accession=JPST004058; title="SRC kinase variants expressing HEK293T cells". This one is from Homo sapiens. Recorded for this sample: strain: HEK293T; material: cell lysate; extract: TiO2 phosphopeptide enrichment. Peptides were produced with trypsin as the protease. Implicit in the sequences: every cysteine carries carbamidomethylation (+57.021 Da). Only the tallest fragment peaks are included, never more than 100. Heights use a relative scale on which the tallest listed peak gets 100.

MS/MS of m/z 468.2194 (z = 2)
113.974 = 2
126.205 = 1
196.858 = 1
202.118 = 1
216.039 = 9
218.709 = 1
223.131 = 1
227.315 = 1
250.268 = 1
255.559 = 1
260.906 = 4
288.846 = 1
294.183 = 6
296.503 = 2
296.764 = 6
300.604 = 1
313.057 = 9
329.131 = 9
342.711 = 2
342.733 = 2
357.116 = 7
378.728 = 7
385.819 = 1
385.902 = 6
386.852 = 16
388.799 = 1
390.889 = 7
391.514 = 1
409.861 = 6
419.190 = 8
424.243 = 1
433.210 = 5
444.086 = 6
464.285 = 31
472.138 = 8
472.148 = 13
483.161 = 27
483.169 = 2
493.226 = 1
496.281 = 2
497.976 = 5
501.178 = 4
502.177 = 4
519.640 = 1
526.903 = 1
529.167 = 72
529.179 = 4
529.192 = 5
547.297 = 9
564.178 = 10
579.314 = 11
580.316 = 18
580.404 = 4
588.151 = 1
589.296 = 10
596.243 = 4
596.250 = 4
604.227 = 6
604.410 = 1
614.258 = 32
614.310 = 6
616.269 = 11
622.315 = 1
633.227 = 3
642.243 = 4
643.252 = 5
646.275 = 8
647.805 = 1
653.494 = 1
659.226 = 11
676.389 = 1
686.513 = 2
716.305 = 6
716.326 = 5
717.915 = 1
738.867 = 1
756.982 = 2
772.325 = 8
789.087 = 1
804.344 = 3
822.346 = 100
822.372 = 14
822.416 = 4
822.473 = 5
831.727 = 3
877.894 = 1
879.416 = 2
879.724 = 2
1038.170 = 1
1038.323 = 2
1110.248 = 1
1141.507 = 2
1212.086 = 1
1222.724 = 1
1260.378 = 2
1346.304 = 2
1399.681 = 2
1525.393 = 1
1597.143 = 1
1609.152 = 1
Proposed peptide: LY[+79.9663]DGLFK - 95%
Formula: C42H63N8O14P | Error: +4.4 ppm | Share of listed intensity explained: 46% | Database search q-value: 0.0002 | Protein's organism: Homo sapiens | Residues the ladder does not order: F6-K7
Assignments: 216.04 -> imm(Y(ph)), 294.18 -> y2, 329.13 -> a2, 357.12 -> b2, 433.21 -> internal DGLF, 464.29 -> y4, 472.15 -> b3, 529.17 -> b4, 579.31 -> y5, 614.26 -> a5, 642.24 -> b5, 804.34 -> y6-H2O, 822.35 -> y6